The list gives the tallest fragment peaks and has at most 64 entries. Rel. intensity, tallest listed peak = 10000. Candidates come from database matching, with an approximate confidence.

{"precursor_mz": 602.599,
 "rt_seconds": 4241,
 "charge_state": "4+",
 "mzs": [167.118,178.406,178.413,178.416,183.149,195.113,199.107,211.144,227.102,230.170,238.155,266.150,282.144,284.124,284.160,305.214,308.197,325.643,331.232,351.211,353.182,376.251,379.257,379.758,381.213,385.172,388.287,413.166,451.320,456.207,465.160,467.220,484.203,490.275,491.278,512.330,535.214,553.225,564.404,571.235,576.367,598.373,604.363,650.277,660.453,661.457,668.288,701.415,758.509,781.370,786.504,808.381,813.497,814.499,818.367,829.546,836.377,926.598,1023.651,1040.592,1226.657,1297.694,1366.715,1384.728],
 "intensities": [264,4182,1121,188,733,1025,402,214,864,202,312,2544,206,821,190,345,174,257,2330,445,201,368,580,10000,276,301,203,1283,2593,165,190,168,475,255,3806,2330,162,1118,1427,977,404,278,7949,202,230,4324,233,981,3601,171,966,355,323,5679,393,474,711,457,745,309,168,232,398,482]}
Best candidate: (tmtpro)-ADIPLPEGEASPPAPPLK(tmtpro) (prob. 99%)
Mods: a TMTpro tag on the N-terminus and a TMTpro tag on K18; Molecular formula: C98[13C]14H181N21[15N]4O32; Theoretical neutral mass: 2406.3656 Da; Cleavages seen: 15 of 17; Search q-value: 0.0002; Protein: V-type proton ATPase 116 kDa subunit a 2 (ATP6V0A2, Q9Y487); Protein positions: 75-92; Order not shown by the fragments: P6-E7, G8-E9
Annotation: y4++ at 379.758, b3 at 604.363, b5 at 814.499, y3 at 661.457, b2 at 491.278, y4 at 758.509, y1 at 451.320, PPA internal at 266.150, y3++ at 331.232, y7++ at 512.330, y2 at 564.404, PEGE internal at 413.166, PP internal at 195.113, b4 at 701.415, PEGEAS internal at 571.235, a5 at 786.504, PE internal at 227.102, PEG internal at 284.124, y7 at 1023.651, IP-CO internal at 183.149, b11 at 1384.728, PEGEA internal at 484.203, y5 at 829.546, y6 at 926.598, a3 at 576.367, PE-CO internal at 199.107, b11-H2O at 1366.715, b1 at 376.251, cleaved tag at 305.214, b7 at 1040.592, EASP internal at 385.172, PP-CO internal at 167.118, b10 at 1297.694, IP internal at 211.144, SPP internal at 282.144, ASPP internal at 353.182, PLP internal at 308.197, b9 at 1226.657

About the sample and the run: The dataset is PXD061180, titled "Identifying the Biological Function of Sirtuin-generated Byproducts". In terms of species, the sample is from Homo sapiens. The sample: strain: HCT116; material: cell lysate; extract: soluble fraction after 48-58 °C heat gradient; multiplexed treatments: water control, O-acetyl-ADP-ribose, ADP-ribose, nicotinamide, NAD, AMP (1 mM each). The proteins underwent trypsin digestion. Spectra from Orbitrap Fusion Lumos, fragmentation method HCD.